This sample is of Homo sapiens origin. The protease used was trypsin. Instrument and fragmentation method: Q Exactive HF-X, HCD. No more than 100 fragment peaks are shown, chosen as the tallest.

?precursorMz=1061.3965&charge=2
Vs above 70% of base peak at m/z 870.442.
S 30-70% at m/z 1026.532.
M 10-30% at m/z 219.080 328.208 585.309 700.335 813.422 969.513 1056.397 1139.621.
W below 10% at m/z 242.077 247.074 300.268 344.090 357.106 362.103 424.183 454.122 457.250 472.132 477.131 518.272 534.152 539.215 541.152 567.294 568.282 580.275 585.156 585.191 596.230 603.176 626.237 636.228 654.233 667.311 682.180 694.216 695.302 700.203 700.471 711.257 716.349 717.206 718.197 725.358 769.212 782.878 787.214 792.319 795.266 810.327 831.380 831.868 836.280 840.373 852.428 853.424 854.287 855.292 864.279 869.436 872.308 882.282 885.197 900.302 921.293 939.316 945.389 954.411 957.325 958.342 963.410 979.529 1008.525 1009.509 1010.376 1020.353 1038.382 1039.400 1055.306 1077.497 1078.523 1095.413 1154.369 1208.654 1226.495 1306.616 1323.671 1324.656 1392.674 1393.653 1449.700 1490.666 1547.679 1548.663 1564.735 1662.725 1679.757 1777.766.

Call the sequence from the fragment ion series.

Converting the precursor at m/z 1061.3965 (2+) to neutral mass gives 2120.778 Da.

Take water plus a proton (19.018) as the start and read the y series from the C-terminus:
y 328.208: +309.190 = a gap, left open
y 457.250: +129.042 = E
y 585.309: +128.059 = Q
y 700.335: +115.026 = D
y 813.422: +113.087 = L/I
y 870.442: +57.020 = G
y 969.513: +99.071 = V
y 1026.532: +57.019 = G
y 1139.621: +113.089 = L/I
y 1306.616: +166.995 = S(+79.97)
What is left from the last y ion to MH+: 815.17 = a gap, left open

b series, read from the N-terminus, beginning at a proton (1.007):
b2 247.074: +246.067 = a gap (could be D + M, in either order)
b3 362.103: +115.029 = D
b4 477.131: +115.028 = D
b5 534.152: +57.021 = G

Between the cleavages of b 534.152 and y 1306.616, by the precursor mass: 282.03 = a gap, left open

Combined: [gap 246.067]DDG[gap 282.03]S(+79.97)LGVGLDQE[gap 309.190]. These steps give only the mass of each gap. L = Leu or Ile.

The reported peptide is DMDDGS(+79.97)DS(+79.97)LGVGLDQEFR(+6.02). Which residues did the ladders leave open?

246.067 = DM (calculated 246.067)
282.03 = S(+79.97)D (calculated 282.025)
309.190 = FR(+6.02) (calculated 309.190)
Total: 2120.774 Da calculated, 2120.778 Da from the precursor.

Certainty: 99%
Fragment assignments:
870.442	y7
1026.532	y9
700.335	y5
585.309	y4
969.513	y8
328.208	y2
219.080	a2
813.422	y6
1139.621	y10
457.250	y3
247.074	b2
362.103	b3
1323.671	y12-H3PO4
1306.616	y11
477.131	b4
853.424	y7-NH3
718.197	b7-H3PO4
568.282	y4-NH3
1547.679	y14-H3PO4
852.428	y7-H2O
1008.525	y9-H2O
603.176	b6-H3PO4
1662.725	y15-H3PO4
1009.509	y9-NH3
885.197	b8-H3PO4
1055.306	b10-H3PO4
831.868	y15-H3PO4 2+
1490.666	y13-H3PO4
1154.369	b11-H3PO4
567.294	y4-H2O
344.090	b3-H2O
534.152	b5